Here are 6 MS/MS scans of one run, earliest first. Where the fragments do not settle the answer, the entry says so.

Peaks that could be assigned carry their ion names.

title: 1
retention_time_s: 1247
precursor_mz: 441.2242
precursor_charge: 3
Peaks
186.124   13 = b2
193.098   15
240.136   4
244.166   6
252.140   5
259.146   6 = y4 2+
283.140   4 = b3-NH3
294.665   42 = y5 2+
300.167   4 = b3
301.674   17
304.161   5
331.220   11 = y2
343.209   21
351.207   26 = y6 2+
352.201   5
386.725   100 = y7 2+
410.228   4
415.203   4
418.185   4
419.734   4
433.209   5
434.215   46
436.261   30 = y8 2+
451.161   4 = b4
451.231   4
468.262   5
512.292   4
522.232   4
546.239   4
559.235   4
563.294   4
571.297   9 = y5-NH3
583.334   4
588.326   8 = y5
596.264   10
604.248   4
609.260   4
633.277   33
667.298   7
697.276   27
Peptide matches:
1. GKNC[+47.9847]VAIAADRR (confidence 90%)

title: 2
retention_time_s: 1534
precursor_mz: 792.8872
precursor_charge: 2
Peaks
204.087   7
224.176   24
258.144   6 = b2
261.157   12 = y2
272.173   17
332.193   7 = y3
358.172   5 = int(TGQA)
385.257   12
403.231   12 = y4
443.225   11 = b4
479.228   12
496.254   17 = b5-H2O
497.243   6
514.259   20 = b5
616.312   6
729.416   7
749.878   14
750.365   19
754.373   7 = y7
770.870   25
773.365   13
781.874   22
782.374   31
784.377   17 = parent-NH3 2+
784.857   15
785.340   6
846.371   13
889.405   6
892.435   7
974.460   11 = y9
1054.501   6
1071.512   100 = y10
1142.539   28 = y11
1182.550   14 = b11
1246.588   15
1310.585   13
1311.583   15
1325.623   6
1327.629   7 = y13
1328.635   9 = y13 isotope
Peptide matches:
1. [+27.9949]-KTGQAPGYSYTAANK (confidence 70%)
2. KT[+27.9949]GQAPGYSYTAANK (confidence 15%)
The site of the modification is ambiguous.

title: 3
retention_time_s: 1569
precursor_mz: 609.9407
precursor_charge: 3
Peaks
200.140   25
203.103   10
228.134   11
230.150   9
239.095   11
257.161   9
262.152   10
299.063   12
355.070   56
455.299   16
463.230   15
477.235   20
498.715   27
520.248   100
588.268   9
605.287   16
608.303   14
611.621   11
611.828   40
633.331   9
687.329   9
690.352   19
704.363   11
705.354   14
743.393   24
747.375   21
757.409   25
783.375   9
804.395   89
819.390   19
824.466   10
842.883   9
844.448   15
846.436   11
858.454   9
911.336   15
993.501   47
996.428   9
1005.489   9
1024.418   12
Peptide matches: no confident match

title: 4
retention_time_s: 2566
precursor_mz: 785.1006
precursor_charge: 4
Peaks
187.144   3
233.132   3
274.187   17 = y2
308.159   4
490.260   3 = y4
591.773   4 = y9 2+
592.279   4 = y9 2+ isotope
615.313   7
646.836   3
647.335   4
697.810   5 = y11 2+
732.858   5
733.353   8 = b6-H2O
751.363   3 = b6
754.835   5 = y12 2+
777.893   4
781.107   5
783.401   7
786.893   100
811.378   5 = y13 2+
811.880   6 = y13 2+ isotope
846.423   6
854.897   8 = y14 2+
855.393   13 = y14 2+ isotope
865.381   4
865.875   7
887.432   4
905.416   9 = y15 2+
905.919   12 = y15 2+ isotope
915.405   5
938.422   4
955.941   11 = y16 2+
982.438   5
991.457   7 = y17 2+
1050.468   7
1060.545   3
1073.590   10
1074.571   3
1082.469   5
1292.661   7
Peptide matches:
1. LEEHLEC[+71.0371]AC[+57.0215]ATTSLNPDYREEDTDVR (confidence 40%)

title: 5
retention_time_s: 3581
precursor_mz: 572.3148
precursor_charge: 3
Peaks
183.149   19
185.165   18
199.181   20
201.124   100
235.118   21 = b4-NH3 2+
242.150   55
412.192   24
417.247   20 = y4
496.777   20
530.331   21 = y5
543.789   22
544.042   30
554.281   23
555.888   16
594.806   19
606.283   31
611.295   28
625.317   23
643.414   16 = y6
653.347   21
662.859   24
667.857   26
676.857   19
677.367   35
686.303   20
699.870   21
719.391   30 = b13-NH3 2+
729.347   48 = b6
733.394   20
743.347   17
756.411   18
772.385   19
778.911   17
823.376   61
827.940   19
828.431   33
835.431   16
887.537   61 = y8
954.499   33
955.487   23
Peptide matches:
1. VKE[+14.0157]DENVPFLLVGNK (confidence 15%)
2. VKEDE[+14.0157]NVPFLLVGNK (confidence 15%)
The site of the modification is ambiguous.

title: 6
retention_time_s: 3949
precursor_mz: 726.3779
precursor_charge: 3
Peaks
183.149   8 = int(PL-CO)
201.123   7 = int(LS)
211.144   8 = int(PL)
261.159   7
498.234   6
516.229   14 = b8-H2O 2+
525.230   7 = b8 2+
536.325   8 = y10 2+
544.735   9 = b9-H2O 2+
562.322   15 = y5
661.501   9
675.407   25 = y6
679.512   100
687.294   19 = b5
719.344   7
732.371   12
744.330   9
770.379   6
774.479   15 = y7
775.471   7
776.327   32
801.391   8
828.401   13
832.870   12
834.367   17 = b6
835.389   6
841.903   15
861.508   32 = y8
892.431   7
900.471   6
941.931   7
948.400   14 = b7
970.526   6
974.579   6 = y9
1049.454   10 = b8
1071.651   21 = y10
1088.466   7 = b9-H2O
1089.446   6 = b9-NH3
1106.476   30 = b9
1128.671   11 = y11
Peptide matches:
1. RE[+14.0157]EEEFNTGPLSVLTQSVK (confidence 20%)
2. REEEE[+14.0157]FNTGPLSVLTQSVK (confidence 20%)
3. REE[+14.0157]EEFNTGPLSVLTQSVK (confidence 20%)
4. REEE[+14.0157]EFNTGPLSVLTQSVK (confidence 20%)
The site of the modification is ambiguous.

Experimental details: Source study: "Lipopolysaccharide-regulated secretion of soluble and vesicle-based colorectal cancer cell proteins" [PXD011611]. The sample derives from Homo sapiens. Conditioned medium collected after 18 h ± LPS, concentrated, ultracentrifuged into EV pellet and soluble fraction; SDS-PAGE, lanes cut in 3 slices, in-gel trypsin digestion; nanoLC C18 60 min gradient, Q Exactive top-10 HCD DDA. Experimental condition: health: colorectal cancer. Protease used: trypsin. Fragmentation: HCD; instrument: Q Exactive.